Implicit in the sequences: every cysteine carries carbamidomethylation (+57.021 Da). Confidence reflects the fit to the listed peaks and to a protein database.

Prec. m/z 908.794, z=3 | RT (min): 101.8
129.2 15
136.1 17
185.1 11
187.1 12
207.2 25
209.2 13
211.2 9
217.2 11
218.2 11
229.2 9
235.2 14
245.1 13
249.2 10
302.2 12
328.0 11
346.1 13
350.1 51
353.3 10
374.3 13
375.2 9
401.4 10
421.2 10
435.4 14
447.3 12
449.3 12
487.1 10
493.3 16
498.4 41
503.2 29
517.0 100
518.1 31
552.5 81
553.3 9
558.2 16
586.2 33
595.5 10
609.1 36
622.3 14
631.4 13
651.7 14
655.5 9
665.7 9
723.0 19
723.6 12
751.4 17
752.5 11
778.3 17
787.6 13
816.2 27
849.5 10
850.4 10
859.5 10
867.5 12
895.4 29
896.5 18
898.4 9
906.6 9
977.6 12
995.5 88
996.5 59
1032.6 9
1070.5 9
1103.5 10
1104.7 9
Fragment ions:
* 218.2 = y_2 +AK
* 346.1 = y_3 +Q
* 493.3 = y_4 +F
* 622.3 = y_5 +E
* 751.4 = y_6 +E
* 898.4 = y_7 +F
* 995.5 = y_8 +P
* 498.4 = y_8^2
* 235.2 = b_2 +AY
* 350.1 = b_3 +D
* 449.3 = b_4 +V
* 586.2 = b_5 +H
* 895.4 = b_8 +PLV
* 1032.6 = b_9 +H
* 517.0 = b_9^2
* 552.5 = b_10^2 +A
* 609.1 = b_11^2 +L
* 665.7 = b_12^2 +L
* 723.0 = b_13^2 +D
* 787.6 = b_14^2 +E
* 816.2 = b_15^2 +G
* 207.2 = a_2
* 421.2 = a_4
* 867.5 = a_8
* 778.3 = b_7-18 or b_14-18^2
* 136.1 = imm(Y)
* 752.5 = y_6 iso1
* 896.5 = b_8 iso1
* 996.5 = y_8 iso1
Proposed peptide: AYDVHPLVHALLDEGVPFEEFQAK
Confidence: secure, 99%
Elemental formula: C127H186N30O37 | Monoisotopic mass: 2723.3595 Da | Neutral mass: 2723.360 Da | Order taken from the database: A1-Y2, P6-V8, A23-K24

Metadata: Origin (species): Mycolicibacterium smegmatis. Cells grown in 7H9 to OD600 0.8, lysed by lysozyme, bead-beating and sonication; proteins run briefly on SDS-PAGE, in-gel trypsin digestion; nanoLC on Orbitrap Fusion, HCD, label-free. Conditions of this sample: material: whole cells; medium: Middlebrook 7H9; time: mid-exponential phase (OD600 0.8); genotype: nagA deletion mutant. Digestion enzyme: trypsin. MS used: Orbitrap Fusion. Fragment m/z values are accurate only to about 0.5.